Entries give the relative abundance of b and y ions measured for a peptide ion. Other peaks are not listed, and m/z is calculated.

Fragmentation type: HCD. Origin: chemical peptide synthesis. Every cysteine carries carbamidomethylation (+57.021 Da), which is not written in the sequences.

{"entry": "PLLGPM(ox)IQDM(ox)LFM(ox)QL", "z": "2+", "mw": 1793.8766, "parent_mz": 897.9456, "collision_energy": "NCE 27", "ions": [[132.102,4,"y(1)"],[211.144,37,"b(2)"],[260.160,56,"y(2)"],[324.228,30,"b(3)"],[381.250,12,"b(4)"],[407.196,100,"y(3)"],[478.302,4,"b(5)"],[554.264,28,"y(4)"],[625.338,27,"b(6)"],[667.348,10,"y(5)"],[738.422,60,"b(7)"],[814.384,6,"y(6)"],[866.480,48,"b(8)"],[929.411,5,"y(7)"],[981.507,25,"b(9)"],[1057.469,7,"y(8)"],[1128.543,41,"b(10)"],[1170.553,2,"y(9)"],[1241.627,74,"b(11)"],[1388.695,61,"b(12)"],[1414.641,2,"y(11)"],[1535.731,23,"b(13)"]]}

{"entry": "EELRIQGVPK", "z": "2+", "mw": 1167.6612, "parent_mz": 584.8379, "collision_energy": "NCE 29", "ions": [[147.113,7,"y(1)"],[244.166,100,"y(2)"],[259.092,1,"b(2)"],[400.255,3,"y(4)"],[413.725,2,"b(7)++"],[455.795,14,"y(8)++"],[463.259,2,"b(8)++"],[520.317,3,"y(9)++"],[528.278,1,"b(4)"],[769.420,4,"b(6)"],[797.499,1,"y(7)"],[826.442,14,"b(7)"],[910.583,1,"y(8)"],[925.510,99,"b(8)"]]}

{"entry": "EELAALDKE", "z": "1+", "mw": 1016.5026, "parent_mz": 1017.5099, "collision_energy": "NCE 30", "ions": [[259.092,65,"b(2)"],[276.155,61,"y(2)"],[372.177,76,"b(3)"],[391.182,78,"y(3)"],[443.214,81,"b(4)"],[504.266,66,"y(4)"],[514.251,100,"b(5)"],[575.304,80,"y(5)"],[627.335,34,"b(6)"],[646.341,42,"y(6)"],[742.362,16,"b(7)"],[759.425,35,"y(7)"],[870.457,19,"b(8)"],[888.467,21,"y(8)"]]}

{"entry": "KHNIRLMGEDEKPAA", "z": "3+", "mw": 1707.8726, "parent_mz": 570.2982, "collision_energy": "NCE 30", "ions": [[258.145,100,"y(3)"],[266.161,10,"b(2)"],[386.240,3,"y(4)"],[447.261,7,"b(7)++"],[515.282,14,"y(5)"],[597.806,24,"b(10)++"],[662.327,52,"b(11)++"],[665.345,10,"y(12)++"],[722.367,55,"y(13)++"],[726.375,41,"b(12)++"],[790.896,66,"y(14)++"],[816.373,3,"y(8)"],[1323.647,7,"b(11)"]]}

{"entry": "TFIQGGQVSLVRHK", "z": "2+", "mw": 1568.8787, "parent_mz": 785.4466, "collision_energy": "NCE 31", "ions": [[147.113,8,"y(1)"],[249.123,100,"b(2)"],[284.172,12,"y(2)"],[362.207,19,"b(3)"],[440.273,22,"y(3)"],[490.266,5,"b(4)"],[512.307,1,"y(9)++"],[539.341,10,"y(4)"],[540.817,6,"y(10)++"],[547.287,2,"b(5)"],[604.309,3,"b(6)"],[604.847,25,"y(11)++"],[643.864,6,"b(12)++"],[652.425,9,"y(5)"],[661.389,33,"y(12)++"],[712.394,4,"b(13)++"],[732.367,4,"b(7)"],[734.923,6,"y(13)++"],[739.457,37,"y(6)"],[831.436,4,"b(8)"],[838.526,22,"y(7)"],[966.584,10,"y(8)"],[1023.606,18,"y(9)"],[1080.627,81,"y(10)"],[1208.686,47,"y(11)"],[1286.722,9,"b(12)"],[1321.770,11,"y(12)"],[1423.781,1,"b(13)"]]}

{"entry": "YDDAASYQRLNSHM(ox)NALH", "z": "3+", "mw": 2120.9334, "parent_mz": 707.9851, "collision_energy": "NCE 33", "ions": [[156.077,100,"y(1)"],[269.161,15,"y(2)"],[279.098,32,"b(2)"],[340.198,6,"y(3)"],[394.124,52,"b(3)"],[454.241,7,"y(4)"],[465.162,8,"b(4)"],[536.199,2,"b(5)"],[601.276,6,"y(5)"],[604.801,2,"y(10)++"],[668.831,3,"y(11)++"],[738.335,3,"y(6)"],[750.362,6,"y(12)++"],[761.339,4,"b(13)++"],[793.878,17,"y(13)++"],[825.367,3,"y(7)"],[829.397,16,"y(14)++"],[834.857,2,"b(14)++"],[864.915,7,"y(15)++"],[891.879,3,"b(15)++"],[922.429,11,"y(16)++"],[927.397,3,"b(16)++"],[939.410,5,"y(8)"],[979.942,11,"y(17)++"],[1297.581,2,"b(11)"]]}

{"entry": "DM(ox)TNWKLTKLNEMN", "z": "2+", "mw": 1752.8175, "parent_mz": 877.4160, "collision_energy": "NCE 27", "ions": [[133.061,42,"y(1)"],[263.070,61,"b(2)"],[264.101,52,"y(2)"],[364.117,19,"b(3)"],[393.144,10,"y(3)"],[478.160,26,"b(4)"],[507.187,19,"y(4)"],[620.271,16,"y(5)"],[664.240,45,"b(5)"],[681.348,16,"b(11)++"],[695.861,19,"y(11)++"],[745.869,48,"b(12)++"],[746.385,71,"y(12)++"],[748.366,48,"y(6)"],[811.389,100,"b(13)++"],[819.903,65,"y(13)++"],[849.413,61,"y(7)"],[905.419,32,"b(7)"],[962.498,52,"y(8)"],[1006.466,35,"b(8)"],[1090.593,48,"y(9)"],[1134.561,16,"b(9)"],[1247.645,13,"b(10)"],[1276.672,13,"y(10)"]]}

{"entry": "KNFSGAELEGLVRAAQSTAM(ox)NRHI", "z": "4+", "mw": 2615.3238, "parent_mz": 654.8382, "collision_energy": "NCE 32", "ions": [[132.102,37,"y(1)"],[243.145,22,"b(2)"],[269.161,15,"y(2)"],[343.674,7,"y(5)++"],[367.677,11,"b(7)++"],[379.192,19,"y(6)++"],[390.214,15,"b(3)"],[425.262,4,"y(3)"],[429.716,11,"y(7)++"],[473.232,11,"y(8)++"],[488.740,7,"b(9)++"],[517.251,11,"b(10)++"],[534.267,7,"b(5)"],[539.305,30,"y(4)"],[547.627,19,"y(15)+++"],[572.780,7,"y(10)++"],[590.641,11,"y(16)+++"],[605.304,30,"b(6)"],[628.335,15,"y(17)+++"],[671.350,7,"y(18)+++"],[686.340,41,"y(5)"],[695.029,7,"y(19)+++"],[714.036,11,"y(20)+++"],[734.347,89,"b(7)"],[735.883,26,"y(13)++"],[736.896,11,"b(14)++"],[743.046,15,"y(21)+++"],[757.377,37,"y(6)"],[772.415,19,"b(15)++"],[792.069,19,"y(22)+++"],[792.425,30,"y(14)++"],[820.936,100,"y(15)++"],[829.084,19,"b(23)+++"],[830.084,33,"y(23)+++"],[836.444,22,"b(16)++"],[847.431,26,"b(8)"],[858.425,15,"y(7)"],[879.960,11,"b(17)++"],[885.457,96,"y(16)++"],[930.484,7,"b(18)++"],[941.999,44,"y(17)++"],[945.457,15,"y(8)"],[1006.521,26,"y(18)++"],[1033.495,11,"b(10)"],[1042.039,7,"y(19)++"],[1070.550,19,"y(20)++"],[1114.066,30,"y(21)++"]]}

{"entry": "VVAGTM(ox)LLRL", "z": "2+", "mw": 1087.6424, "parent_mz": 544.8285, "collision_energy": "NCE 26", "ions": [[199.144,55,"b(2)"],[270.181,9,"b(3)"],[288.203,10,"y(2)"],[327.203,1,"b(4)"],[381.731,4,"y(6)++"],[401.287,5,"y(3)"],[410.241,3,"y(7)++"],[445.760,25,"y(8)++"],[479.281,3,"b(9)++"],[495.294,9,"y(9)++"],[514.371,5,"y(4)"],[661.407,6,"y(5)"],[688.370,2,"b(7)"],[762.454,6,"y(6)"],[801.454,2,"b(8)"],[819.476,27,"y(7)"],[890.513,100,"y(8)"],[989.581,6,"y(9)"]]}

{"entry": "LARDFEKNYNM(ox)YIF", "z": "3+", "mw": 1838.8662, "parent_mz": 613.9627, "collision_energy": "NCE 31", "ions": [[166.086,100,"y(1)"],[185.128,3,"b(2)"],[279.170,14,"y(2)"],[341.230,9,"b(3)"],[456.257,9,"b(4)"],[487.756,5,"b(8)++"],[569.288,18,"b(9)++"],[603.325,11,"b(5)"],[626.309,50,"b(10)++"],[699.827,52,"b(11)++"],[732.367,44,"b(6)"],[781.359,26,"b(12)++"],[837.901,4,"b(13)++"],[860.462,9,"b(7)"],[974.505,9,"b(8)"],[1137.569,5,"b(9)"],[1251.612,5,"b(10)"]]}

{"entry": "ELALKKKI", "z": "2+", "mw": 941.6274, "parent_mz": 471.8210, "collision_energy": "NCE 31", "ions": [[132.102,23,"y(1)"],[243.134,49,"b(2)"],[260.197,48,"y(2)"],[314.171,21,"b(3)"],[350.758,41,"y(6)++"],[388.292,47,"y(3)"],[406.274,66,"b(7)++"],[407.300,56,"y(7)++"],[516.387,47,"y(4)"],[629.471,56,"y(5)"],[700.508,100,"y(6)"],[811.540,33,"b(7)"]]}

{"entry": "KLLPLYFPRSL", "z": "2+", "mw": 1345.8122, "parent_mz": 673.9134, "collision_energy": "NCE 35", "ions": [[132.102,1,"y(1)"],[242.186,6,"b(2)"],[355.270,20,"b(3)"],[472.288,10,"y(4)"],[496.782,9,"y(8)++"],[553.324,3,"y(9)++"],[619.356,10,"y(5)"],[782.420,19,"y(6)"],[895.504,11,"y(7)"],[992.556,100,"y(8)"],[1105.641,17,"y(9)"],[1218.724,7,"y(10)"]]}

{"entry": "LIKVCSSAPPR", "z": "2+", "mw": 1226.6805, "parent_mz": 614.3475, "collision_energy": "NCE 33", "ions": [[175.119,10,"y(1)"],[227.175,9,"b(2)"],[272.172,4,"y(2)"],[355.270,5,"b(3)"],[369.224,17,"y(3)"],[387.682,1,"y(7)++"],[437.216,1,"y(8)++"],[440.262,7,"y(4)"],[454.339,19,"b(4)"],[501.263,94,"y(9)++"],[527.294,9,"y(5)"],[557.805,13,"y(10)++"],[614.326,100,"y(6)"],[774.356,81,"y(7)"],[859.471,2,"b(8)"],[873.425,71,"y(8)"],[1001.520,34,"y(9)"],[1114.604,1,"y(10)"]]}